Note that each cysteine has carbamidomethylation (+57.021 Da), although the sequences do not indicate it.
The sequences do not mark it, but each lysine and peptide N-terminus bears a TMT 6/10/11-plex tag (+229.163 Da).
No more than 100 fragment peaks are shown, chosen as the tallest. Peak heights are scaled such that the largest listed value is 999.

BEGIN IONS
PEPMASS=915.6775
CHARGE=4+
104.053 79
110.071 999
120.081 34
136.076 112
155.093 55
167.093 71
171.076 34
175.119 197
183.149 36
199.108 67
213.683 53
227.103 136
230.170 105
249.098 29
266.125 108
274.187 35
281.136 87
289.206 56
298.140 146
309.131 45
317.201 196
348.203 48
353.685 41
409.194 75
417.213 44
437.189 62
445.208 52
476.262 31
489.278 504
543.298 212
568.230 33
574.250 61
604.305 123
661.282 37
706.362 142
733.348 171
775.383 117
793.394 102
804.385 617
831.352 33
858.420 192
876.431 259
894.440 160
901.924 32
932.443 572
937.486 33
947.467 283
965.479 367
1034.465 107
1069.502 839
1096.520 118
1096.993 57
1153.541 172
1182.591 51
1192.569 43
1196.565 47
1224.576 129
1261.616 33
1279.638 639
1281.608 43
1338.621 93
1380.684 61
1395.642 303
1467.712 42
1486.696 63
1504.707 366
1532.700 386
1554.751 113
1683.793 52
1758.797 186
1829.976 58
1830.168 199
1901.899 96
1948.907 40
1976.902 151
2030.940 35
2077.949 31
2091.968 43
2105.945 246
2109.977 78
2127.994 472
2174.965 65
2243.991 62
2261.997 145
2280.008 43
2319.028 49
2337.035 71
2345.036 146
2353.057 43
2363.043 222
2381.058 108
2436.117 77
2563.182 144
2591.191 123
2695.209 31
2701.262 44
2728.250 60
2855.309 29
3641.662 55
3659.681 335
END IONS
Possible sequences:
1. SPEYSTAMGAGGGHPEAFESSTPLHQAEDSQVR | 0.99
Calculated mass: 3658.6797 Da | Error: +0.3 ppm | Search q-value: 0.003 | Protein: Alpha-2-macroglobulin-like protein 1 (A2ML1, A8K2U0) | Precursor neutral mass: 3658.681 Da | Residues the ladder does not order: P2-E3, A17-F18, S30-Q31
Marked peaks:
mz,ion
175.119,y1
274.187,y2
489.278,y4
604.305,y5
733.348,y6
804.385,y7
932.443,y8
1069.502,y9
1182.591,y10
1279.638,y11
1380.684,y12
1467.712,y13
1554.751,y14
1683.793,y15
1901.899,y17
2030.940,y18
2127.994,y19
2436.117,y23
2695.209,y26
317.201,b1
543.298,b3
706.362,b4
793.394,b5
894.440,b6
965.479,b7
1096.520,b8
1153.541,b9
1224.576,b10
1281.608,b11
1338.621,b12
1395.642,b13
1532.700,b14
1758.797,b16
1976.902,b18
2105.945,b19
1096.993,b20^2
2280.008,b21
2381.058,b22
2591.191,b24
2728.250,b25
2109.977,y19-H2O
775.383,b5-H2O
876.431,b6-H2O
947.467,b7-H2O
2174.965,b20-H2O
2261.997,b21-H2O
2363.043,b22-H2O
289.206,a1
937.486,a7
1504.707,a14
1948.907,a18
2077.949,a19
2353.057,a22
2563.182,a24
3659.681,prec
199.108,internal TP
227.103,internal PE
266.125,internal HQ
298.140,internal PEA
309.131,internal GGGH
348.203,internal PLH
445.208,internal PEAF
476.262,internal PLHQ
574.250,internal PEAFE
661.282,internal PEAFES
104.053,imm(M)
110.071,imm(H)
120.081,imm(F)
136.076,imm(Y)
230.170,tag ion

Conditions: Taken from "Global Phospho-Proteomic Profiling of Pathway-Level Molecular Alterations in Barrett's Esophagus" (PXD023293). The sample material stems from Homo sapiens. Conditions of this sample: material: esophageal biopsy; multiplexed: Barrett's esophagus, paired adjacent normal and non-Barrett's control biopsies. Proteins were proteolysed with trypsin. Mass spectrometer: Q Exactive HF-X. Where isotope peaks gave a fragment's charge, it was converted to its singly charged m/z.